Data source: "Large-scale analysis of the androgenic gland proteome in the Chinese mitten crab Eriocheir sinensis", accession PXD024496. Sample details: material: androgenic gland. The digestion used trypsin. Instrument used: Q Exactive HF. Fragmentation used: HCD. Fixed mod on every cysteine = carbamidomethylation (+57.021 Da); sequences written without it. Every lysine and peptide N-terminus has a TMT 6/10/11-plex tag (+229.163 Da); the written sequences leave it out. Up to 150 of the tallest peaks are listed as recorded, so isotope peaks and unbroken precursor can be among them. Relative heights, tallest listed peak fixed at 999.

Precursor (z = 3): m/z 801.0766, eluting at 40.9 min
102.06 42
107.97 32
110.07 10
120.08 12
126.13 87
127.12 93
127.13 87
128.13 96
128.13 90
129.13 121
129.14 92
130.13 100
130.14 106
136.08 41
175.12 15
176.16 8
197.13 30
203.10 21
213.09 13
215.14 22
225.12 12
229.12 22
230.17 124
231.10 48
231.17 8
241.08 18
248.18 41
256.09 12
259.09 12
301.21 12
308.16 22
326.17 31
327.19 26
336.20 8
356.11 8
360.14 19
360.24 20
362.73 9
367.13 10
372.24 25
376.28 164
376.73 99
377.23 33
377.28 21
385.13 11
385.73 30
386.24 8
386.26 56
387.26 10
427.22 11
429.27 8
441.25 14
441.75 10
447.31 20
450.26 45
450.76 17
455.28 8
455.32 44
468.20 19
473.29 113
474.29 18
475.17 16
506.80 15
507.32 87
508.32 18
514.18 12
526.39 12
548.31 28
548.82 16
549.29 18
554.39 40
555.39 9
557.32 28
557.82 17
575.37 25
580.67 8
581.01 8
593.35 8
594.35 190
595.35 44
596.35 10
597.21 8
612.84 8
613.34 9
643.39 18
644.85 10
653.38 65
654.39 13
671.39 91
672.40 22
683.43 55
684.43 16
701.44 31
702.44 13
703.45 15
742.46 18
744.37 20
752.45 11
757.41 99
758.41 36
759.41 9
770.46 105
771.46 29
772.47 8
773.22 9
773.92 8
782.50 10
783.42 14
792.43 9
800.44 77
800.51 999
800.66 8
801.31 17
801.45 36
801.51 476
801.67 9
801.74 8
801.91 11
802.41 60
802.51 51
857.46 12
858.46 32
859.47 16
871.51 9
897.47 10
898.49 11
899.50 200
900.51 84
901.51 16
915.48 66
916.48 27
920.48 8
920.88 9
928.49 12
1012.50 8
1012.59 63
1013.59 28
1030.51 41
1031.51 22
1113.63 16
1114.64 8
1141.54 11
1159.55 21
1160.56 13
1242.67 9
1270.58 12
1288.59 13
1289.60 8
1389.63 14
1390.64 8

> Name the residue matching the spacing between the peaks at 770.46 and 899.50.
Observed 129.04, residue mass 129.04, matched to glutamate (E).

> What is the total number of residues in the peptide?
Number of residues: 18.

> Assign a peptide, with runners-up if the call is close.
AATPTVEITEEDGTYSMK
Estimated confidence: 99%
Could also be: none

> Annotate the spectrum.
376.28 is y1, 507.32 is y2, 594.35 is y3, 757.41 is y4, 858.46 is y5, 915.48 is y6, 1030.51 is y7, 1159.55 is y8, 1288.59 is y9, 1389.63 is y10, 301.21 is b1, 372.24 is b2, 473.29 is b3, 671.39 is b5, 770.46 is b6, 899.50 is b7, 1012.59 is b8, 1113.63 is b9, 1242.67 is b10, 897.47 is y6-H2O, 1012.50 is y7-H2O, 1141.54 is y8-H2O, 1270.58 is y9-H2O, 455.28 is b3-H2O, 653.38 is b5-H2O, 752.45 is b6-H2O, 742.46 is a6, 871.51 is a7, 197.13 is int IT-H2O, 203.10 is int TE-CO, 213.09 is int TE-H2O, 215.14 is int IT, 229.12 is int VE, 231.10 is int TE, 241.08 is int EE-H2O, 259.09 is int EE, 360.14 is int TEE, 427.22 is int PTVE, 475.17 is int TEED, 102.06 is imm E, 136.08 is imm Y, 230.17 is whole tag, 126.13 is tag reporter, 127.12 is tag reporter, 127.13 is tag reporter, 128.13 is tag reporter, 128.13 is tag reporter, 129.13 is tag reporter, 129.14 is tag reporter, 130.13 is tag reporter, 130.14 is tag reporter, 231.17 is whole tag M+1, 377.28 is y1 M+1, 474.29 is b3 M+1, 508.32 is y2 M+1, 595.35 is y3 M+1, 654.39 is b5-H2O M+1, 672.40 is b5 M+1, 758.41 is y4 M+1, 759.41 is y4 M+2, 771.46 is b6 M+1, 772.47 is b6 M+2, 859.47 is y5 M+1, 900.51 is b7 M+1, 901.51 is b7 M+2, 916.48 is y6 M+1, 1013.59 is b8 M+1, 1031.51 is y7 M+1, 1114.64 is b9 M+1, 1160.56 is y8 M+1, 1289.60 is y9 M+1, 1390.64 is y10 M+1

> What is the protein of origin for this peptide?
Fatty acid binding protein (FABP, F1B289), residues 35 to 52.

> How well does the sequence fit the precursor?
-2.3 ppm, based on a calculated m/z of 801.0785.

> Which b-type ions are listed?
b1, b2, b3, b5, b6, b7, b8, b9 and b10.